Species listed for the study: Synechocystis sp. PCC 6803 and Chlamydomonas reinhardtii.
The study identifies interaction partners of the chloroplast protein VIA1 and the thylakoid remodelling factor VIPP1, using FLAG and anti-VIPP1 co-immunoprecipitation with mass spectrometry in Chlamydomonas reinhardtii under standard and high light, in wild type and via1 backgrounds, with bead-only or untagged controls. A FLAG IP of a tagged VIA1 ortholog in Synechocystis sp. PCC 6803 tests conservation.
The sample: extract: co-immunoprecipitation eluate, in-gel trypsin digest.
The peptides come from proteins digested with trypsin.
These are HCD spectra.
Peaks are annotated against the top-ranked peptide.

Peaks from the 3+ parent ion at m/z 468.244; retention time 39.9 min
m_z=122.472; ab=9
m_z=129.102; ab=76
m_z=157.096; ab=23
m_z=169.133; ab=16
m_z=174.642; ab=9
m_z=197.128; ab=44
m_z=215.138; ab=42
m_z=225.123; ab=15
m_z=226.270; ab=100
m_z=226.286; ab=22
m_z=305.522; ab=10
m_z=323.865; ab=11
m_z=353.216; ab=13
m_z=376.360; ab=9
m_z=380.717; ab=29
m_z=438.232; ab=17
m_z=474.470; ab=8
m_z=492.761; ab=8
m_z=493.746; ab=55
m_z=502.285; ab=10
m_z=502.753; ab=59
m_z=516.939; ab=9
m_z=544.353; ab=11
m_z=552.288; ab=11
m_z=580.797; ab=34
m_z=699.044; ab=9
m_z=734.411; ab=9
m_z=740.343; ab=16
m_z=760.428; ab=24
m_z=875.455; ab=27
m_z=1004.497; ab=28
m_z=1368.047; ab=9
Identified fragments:
mz,ion
544.353,y4
760.428,y6
380.717,y6²⁺
875.455,y7
438.232,y7²⁺
1004.497,y8
502.753,y8²⁺
552.288,y9²⁺
580.797,y10²⁺
129.102,y1-H2O
493.746,y8-H2O²⁺
225.123,b2-H2O
215.138,a2
157.096,internal-GV
Proposed sequence: ELGVEDSEQLRK
ID confidence: 99%
PTMs: none
Molecular formula: C58H99N17O23
Monoisotopic mass: 1401.7100 Da
Explained intensity: 58%
Backbone bonds with an ion: 6 of 11
Source protein: EF-hand domain-containing protein (CHLRE_01g016300v5, A0A2K3E5V6)
Measured neutral mass: 1401.710 Da
Stretches of unproven order: E1-L2, S7-E8, Q9-K12